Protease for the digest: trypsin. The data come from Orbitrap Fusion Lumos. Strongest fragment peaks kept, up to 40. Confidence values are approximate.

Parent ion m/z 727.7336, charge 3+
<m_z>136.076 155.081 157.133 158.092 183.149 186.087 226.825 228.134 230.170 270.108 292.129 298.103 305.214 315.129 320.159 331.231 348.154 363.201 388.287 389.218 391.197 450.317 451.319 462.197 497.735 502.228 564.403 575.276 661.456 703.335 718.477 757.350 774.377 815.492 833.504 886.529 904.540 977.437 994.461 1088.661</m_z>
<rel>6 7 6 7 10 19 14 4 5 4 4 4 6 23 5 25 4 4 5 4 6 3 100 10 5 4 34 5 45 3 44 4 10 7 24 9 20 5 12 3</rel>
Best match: NAEFLQAYGVAIADGPLK[+304.2071] (99%)
Modified residues: a TMTpro tag on K18
Explained intensity: 89%
Cleavages seen: 14 of 17
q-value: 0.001
Observed mass: 2180.179 Da
Marked peaks: 136.076 is imm Y; 155.081 is internal-GP; 158.092 is a2; 186.087 is b2; 228.134 is internal-GVA; 270.108 is internal-DGP; 292.129 is internal-AYG; 298.103 is b3-NH3; 305.214 is tag ion; 315.129 is b3; 320.159 is internal-YGV; 331.231 is y3²⁺; 348.154 is internal-AEF; 389.218 is internal-FLQ; 391.197 is internal-AYGV; 451.319 is y1; 462.197 is b4; 564.403 is y2; 575.276 is b5; 661.456 is y3; 703.335 is b6; 718.477 is y4; 757.350 is b7-NH3; 774.377 is b7; 815.492 is y5-H2O; 833.504 is y5; 886.529 is y6-H2O; 904.540 is y6; 977.437 is b9-NH3; 994.461 is b9; 1088.661 is y8